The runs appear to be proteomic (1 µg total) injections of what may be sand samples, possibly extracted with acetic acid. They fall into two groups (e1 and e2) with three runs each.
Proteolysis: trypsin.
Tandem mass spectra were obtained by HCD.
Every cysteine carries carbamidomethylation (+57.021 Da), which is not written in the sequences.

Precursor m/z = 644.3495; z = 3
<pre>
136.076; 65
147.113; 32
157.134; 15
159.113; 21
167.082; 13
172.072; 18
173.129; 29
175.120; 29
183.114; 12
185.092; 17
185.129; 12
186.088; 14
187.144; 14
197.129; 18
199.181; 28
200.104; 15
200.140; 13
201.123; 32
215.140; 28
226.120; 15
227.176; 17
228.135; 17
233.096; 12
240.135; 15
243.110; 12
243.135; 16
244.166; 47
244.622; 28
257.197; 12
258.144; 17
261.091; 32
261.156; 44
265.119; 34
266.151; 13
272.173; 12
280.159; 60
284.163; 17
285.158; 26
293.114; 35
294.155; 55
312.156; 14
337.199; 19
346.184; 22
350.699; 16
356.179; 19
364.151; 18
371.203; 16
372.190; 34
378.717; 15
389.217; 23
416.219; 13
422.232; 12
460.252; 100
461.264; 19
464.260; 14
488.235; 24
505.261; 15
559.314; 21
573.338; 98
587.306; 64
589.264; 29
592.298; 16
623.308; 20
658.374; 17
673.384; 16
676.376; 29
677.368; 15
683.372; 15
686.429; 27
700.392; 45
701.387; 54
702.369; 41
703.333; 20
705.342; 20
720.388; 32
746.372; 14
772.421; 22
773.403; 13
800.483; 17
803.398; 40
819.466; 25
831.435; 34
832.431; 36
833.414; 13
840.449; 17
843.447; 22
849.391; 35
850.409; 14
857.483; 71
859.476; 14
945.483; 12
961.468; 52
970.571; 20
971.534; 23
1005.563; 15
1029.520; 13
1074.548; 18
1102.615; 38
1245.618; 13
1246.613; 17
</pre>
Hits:
- KKEDSIMELGNILAQNK (0.99)
Theoretical neutral mass: 1930.0194 Da
Share of listed intensity explained: 30%
Residues the ladder does not order: D4-I6, G10-N11
Identified fragments: 460.252 (y4) | 573.338 (y5) | 857.483 (y8) | 701.387 (b6) | 961.468 (b8) | 261.156 (y2) | 832.431 (b7) | 372.190 (y3-NH3) | 147.113 (y1) | 686.429 (y6) | 285.158 (LGN internal) | 389.217 (y3) | 623.308 (b11^2) | 970.571 (y9) | 1074.548 (b9) | 840.449 (y8-NH3) | 1246.613 (b11 13C) | 371.203 (y3-H2O) | 683.372 (b6-H2O) | 1245.618 (b11) | 773.403 (y14^2) | 257.197 (b2)